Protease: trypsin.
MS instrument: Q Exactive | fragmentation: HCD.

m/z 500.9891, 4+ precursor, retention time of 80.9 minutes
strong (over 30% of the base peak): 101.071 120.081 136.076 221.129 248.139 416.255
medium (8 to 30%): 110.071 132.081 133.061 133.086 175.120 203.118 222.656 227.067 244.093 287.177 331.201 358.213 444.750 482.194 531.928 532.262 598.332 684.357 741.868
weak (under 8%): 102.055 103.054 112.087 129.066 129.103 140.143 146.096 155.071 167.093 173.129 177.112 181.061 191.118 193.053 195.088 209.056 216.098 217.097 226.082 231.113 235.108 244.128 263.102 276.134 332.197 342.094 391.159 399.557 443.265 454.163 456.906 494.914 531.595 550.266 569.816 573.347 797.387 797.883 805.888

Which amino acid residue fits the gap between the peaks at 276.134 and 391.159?
The interval measures 115.025 and matches aspartate (D), residue mass 115.027.

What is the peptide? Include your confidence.
1. (+57.02)-AFDQDGDGHITVDELRR	0.85

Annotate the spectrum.
ion	m/z
a1	101.071
immonium E	102.055
immonium H	110.071
immonium R-NH3	112.087
immonium F	120.081
b1	129.066
int(GH-CO)	167.093
y1	175.120
int(GH)	195.088
int(DQ-CO)	216.098
y3 2+	222.656
int(FD-CO)	235.108
int(DQ)	244.093
a2	248.139
int(FD)	263.102
b2	276.134
y4 2+	287.177
b3	391.159
y7 2+	444.750
y13 3+	494.914
y9 2+	569.816
y4	573.347
y10 2+	598.332
y12 2+	684.357
y13 2+	741.868
y14-NH3 2+	797.387
y14-NH3 2+ isotope	797.883
y14 2+	805.888